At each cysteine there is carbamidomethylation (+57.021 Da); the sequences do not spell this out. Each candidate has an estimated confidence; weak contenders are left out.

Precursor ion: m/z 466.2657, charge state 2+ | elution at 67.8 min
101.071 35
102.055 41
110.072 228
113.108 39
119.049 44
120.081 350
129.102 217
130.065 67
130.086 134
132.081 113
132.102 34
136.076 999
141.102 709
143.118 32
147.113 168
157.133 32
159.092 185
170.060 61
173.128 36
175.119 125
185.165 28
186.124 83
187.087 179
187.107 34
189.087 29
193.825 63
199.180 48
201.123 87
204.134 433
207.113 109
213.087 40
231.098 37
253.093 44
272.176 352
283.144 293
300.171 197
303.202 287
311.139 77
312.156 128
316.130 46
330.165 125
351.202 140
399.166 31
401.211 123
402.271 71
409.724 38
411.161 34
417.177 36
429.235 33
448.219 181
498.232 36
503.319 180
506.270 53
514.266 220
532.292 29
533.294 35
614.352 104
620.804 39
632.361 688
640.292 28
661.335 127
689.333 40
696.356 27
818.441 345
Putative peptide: LWQ(deam)TVVGK (0.99)
PTMs: deamidation on Q3
Cleavages seen: 7 of 7
Protein match: Serine-threonine kinase receptor-associated protein (STRAP, Q9Y3F4)
Location: 291-298
Taxon: Homo sapiens
Neutral mass: 930.517 Da
Stretches of unproven order: none
Fragment matches: 129.102 y(1)-H2O, 130.086 y(1)-NH3, 147.113 y(1), 159.092 imm. W, 186.124 y(2)-H2O, 187.107 y(2)-NH3, 204.134 y(2), 272.176 a(2), 300.171 b(2), 303.202 y(3), 312.156 internal-Q(deam)TV-H2O, 330.165 internal-Q(deam)TV, 399.166 internal-WQ(deam)T-H2O, 402.271 y(4), 409.724 y(7)(2+), 417.177 internal-WQ(deam)T, 429.235 internal-Q(deam)TVV, 503.319 y(5), 614.352 y(6)-H2O, 632.361 y(6), 818.441 y(7)

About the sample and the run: The sample was taken from Homo sapiens. The digesting enzyme was trypsin. Precursors were fragmented using HCD.